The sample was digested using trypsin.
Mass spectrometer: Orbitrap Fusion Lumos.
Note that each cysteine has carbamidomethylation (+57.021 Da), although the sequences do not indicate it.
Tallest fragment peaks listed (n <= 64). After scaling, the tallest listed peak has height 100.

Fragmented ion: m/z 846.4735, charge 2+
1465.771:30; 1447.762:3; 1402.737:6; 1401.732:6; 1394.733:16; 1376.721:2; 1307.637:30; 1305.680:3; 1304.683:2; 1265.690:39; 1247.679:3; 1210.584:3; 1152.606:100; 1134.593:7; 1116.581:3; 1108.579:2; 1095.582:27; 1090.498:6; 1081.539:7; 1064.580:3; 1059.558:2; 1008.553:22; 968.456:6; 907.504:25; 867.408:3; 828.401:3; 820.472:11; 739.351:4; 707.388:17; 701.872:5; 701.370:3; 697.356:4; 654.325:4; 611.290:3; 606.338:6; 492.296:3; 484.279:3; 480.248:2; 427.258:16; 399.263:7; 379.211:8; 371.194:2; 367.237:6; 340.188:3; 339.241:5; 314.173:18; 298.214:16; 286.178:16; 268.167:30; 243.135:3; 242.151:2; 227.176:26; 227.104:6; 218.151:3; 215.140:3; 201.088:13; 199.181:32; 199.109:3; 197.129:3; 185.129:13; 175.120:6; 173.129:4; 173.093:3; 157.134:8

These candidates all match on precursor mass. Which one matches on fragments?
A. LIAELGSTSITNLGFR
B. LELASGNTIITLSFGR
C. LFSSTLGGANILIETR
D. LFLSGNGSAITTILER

Option: A; peptide: LIAELGSTSITNLGFR. The b and y ion matches total 16 for A, 5 for B, 1 for C and 1 for D.

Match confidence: 99%
Labelled peaks:
175.120: y1
379.211: y3
492.296: y4
606.338: y5
707.388: y6
820.472: y7
907.504: y8
1008.553: y9
1095.582: y10
1152.606: y11
1265.690: y12
1394.733: y13
1465.771: y14
227.176: b2
298.214: b3
427.258: b4
1134.593: y11-H2O
1247.679: y12-H2O
1376.721: y13-H2O
1447.762: y14-H2O
199.181: a2
399.263: a4
157.134: internal IA-CO
173.093: internal AE-CO
185.129: internal IA
197.129: internal IT-H2O
201.088: internal AE
215.140: internal IT
243.135: internal EL
314.173: internal IAE
371.194: internal AELG